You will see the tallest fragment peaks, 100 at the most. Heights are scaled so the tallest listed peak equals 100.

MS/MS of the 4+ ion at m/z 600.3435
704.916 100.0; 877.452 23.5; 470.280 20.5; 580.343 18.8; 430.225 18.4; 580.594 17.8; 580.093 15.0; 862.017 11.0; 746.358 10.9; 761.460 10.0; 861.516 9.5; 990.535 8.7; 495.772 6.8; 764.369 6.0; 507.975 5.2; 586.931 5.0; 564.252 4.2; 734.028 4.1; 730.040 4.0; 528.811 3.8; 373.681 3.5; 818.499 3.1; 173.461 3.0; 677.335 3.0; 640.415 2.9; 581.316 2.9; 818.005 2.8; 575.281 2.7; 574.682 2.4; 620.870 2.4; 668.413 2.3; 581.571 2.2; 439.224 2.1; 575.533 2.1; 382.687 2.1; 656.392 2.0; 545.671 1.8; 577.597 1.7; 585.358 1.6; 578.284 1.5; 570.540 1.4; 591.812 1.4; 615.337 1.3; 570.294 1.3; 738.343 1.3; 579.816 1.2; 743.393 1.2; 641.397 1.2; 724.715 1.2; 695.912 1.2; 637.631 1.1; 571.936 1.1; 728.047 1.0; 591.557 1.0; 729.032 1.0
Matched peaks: 373.681 [b6-H2O^2] | 382.687 [b6^2] | 430.225 [b7-H2O^2] | 470.280 [y14^3] | 495.772 [b8^2] | 507.975 [y15^3] | 528.811 [y10^2] | 545.671 [y16^3] | 564.252 [b4] | 574.682 [y17^3] | 579.816 [b10^2] | 585.358 [y11^2] | 615.337 [b11^2] | 620.870 [y12^2] | 656.392 [y13^2] | 677.335 [b5] | 695.912 [y14-H2O^2] | 704.916 [y14^2] | 746.358 [b6-H2O] | 761.460 [y15^2] | 764.369 [b6] | 818.005 [y16^2] | 818.499 [y16^2 isotope] | 861.516 [y17^2] | 862.017 [y17^2 isotope] | 877.452 [b7] | 990.535 [b8]
Peptide matches:
1) (+43.01)-RYNSLSILPAALGKPVRDVASK (very low)

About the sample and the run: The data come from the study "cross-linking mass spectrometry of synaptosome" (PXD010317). Sampled organism(s): Mus musculus. The sample: run type: fraction series; strain: C57BL/6; material: hippocampus; extract: synaptosome fraction; treatment: DSSO cross-linking; fraction: SCX fraction 17. The protein sample was treated with trypsin for digestion. Measured on LTQ Orbitrap Elite (CID).